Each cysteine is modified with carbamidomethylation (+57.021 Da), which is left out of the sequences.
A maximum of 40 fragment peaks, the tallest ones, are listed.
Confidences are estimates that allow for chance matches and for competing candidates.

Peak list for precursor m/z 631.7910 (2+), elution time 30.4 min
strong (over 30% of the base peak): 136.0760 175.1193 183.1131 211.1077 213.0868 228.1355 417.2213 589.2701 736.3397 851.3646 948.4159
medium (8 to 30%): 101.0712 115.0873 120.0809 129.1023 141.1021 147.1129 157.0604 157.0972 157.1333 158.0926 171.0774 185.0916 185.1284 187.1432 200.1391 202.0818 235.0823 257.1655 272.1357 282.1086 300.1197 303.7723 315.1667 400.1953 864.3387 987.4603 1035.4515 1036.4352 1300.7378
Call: LNSPDFGDQNR
Chance of being right: 99%
Mods: none
Calculated mass: 1261.5687 Da
Error: -1.0 ppm
Intensity explained: 69%
Bonds covered: 7 of 10
Fragment assignments:
y1	175.1193
y3	417.2213
y5	589.2701
y6	736.3397
y7	851.3646
y8	948.4159
y9	1035.4515
b2	228.1355
b3	315.1667
y1-NH3	158.0926
y2-NH3	272.1357
y3-NH3	400.1953
b2-NH3	211.1077
a2	200.1391
internal-SP-CO	157.0972
internal-SP	185.0916
internal-NS	202.0818
internal-PD	213.0868
internal-SPD-H2O	282.1086
internal-SPD	300.1197
Q immonium	101.0712
F immonium	120.0809

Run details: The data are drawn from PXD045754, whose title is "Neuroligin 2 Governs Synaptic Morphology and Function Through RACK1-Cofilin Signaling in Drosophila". Organism of origin: Drosophila melanogaster. Proteins were digested with trypsin. Peptides were fragmented with HCD and the spectra were recorded on Q Exactive.